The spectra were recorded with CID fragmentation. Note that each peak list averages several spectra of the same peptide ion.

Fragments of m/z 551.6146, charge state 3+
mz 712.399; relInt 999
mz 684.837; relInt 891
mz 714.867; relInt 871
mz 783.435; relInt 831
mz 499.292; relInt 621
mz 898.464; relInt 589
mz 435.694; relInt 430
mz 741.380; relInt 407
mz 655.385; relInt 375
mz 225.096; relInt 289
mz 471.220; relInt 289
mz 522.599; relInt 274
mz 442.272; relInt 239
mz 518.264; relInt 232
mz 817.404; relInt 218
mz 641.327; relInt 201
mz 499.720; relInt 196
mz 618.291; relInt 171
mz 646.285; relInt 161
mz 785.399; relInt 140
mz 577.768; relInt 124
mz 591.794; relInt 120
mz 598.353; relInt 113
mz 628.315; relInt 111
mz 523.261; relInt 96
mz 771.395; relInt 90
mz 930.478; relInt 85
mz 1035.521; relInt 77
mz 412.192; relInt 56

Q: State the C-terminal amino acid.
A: Arginine, symbol R.

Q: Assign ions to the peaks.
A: b2 (225.10) | b7++ (435.69) | y4 (442.27) | b4 (471.22) | y5 (499.29) | b9++ (499.72) | y11++ (518.26) | y15+++ (522.60) | b11++ (577.77) | y12++ (591.79) | y6 (598.35) | b5 (618.29) | y13++ (641.33) | y7 (655.39) | y8 (712.40) | y14++ (714.87) | y9 (783.44) | y10 (898.46) | y11 (1035.52)

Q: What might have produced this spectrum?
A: SHFVFHDAGGVGPAVR - very high